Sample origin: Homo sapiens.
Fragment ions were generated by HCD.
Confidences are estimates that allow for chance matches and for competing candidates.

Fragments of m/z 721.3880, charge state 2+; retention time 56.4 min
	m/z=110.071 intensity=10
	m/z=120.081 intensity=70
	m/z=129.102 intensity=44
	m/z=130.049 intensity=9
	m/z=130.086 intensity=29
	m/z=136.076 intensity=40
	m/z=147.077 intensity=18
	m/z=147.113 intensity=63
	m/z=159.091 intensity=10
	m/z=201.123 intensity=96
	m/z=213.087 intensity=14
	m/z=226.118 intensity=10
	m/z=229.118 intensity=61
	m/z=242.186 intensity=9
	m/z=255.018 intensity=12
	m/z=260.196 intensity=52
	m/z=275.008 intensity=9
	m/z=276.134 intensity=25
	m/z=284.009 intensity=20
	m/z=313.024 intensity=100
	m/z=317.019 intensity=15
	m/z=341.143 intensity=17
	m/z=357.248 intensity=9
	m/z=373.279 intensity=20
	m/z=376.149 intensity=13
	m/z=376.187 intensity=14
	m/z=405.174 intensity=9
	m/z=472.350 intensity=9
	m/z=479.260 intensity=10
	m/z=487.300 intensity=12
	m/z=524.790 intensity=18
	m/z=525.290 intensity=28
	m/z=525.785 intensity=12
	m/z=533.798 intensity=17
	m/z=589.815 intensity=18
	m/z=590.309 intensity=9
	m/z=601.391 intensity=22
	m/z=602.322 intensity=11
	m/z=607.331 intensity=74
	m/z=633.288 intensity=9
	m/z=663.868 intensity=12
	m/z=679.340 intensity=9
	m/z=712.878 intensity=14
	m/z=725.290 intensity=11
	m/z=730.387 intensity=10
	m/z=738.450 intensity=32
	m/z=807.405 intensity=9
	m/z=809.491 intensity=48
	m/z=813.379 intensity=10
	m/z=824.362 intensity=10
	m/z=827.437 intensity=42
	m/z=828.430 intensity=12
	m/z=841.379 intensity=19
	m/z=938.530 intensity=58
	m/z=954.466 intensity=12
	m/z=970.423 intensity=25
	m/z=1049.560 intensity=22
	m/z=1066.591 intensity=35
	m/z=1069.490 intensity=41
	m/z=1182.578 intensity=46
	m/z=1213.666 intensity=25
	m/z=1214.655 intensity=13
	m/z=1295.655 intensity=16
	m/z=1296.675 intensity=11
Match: DLFQEAHEVILK, probability 99%
Modifications: none; Formula: C66H104N16O20; Monoisotopic mass: 1440.7613 Da; Error: +0.1 ppm; Bond coverage: 11 of 11; From protein: Glutathione S-transferase theta-1 (GSTT1, P30711); Position in protein: 205-216; Taxon: Homo sapiens; Precursor neutral mass: 1440.761 Da; Residues the ladder does not order: none
Explained peaks: 110.071 -> imm. H, 120.081 -> imm. F, 129.102 -> y1-H2O, 130.086 -> y1-NH3, 147.113 -> y1, 201.123 -> a2, 229.118 -> b2, 242.186 -> y2-H2O, 260.196 -> y2, 276.134 -> internal FQ, 373.279 -> y3, 376.187 -> b3, 405.174 -> internal FQE, 472.350 -> y4, 479.260 -> internal HEVI, 524.790 -> y9-H2O 2+, 525.290 -> y9-NH3 2+, 533.798 -> y9 2+, 601.391 -> y5, 607.331 -> y10 2+, 633.288 -> b5, 663.868 -> y11 2+, 712.878 -> prec-NH3 2+, 738.450 -> y6, 809.491 -> y7, 824.362 -> b7-NH3, 841.379 -> b7, 938.530 -> y8, 970.423 -> b8, 1049.560 -> y9-NH3, 1066.591 -> y9, 1069.490 -> b9, 1182.578 -> b10, 1213.666 -> y10, 1295.655 -> b11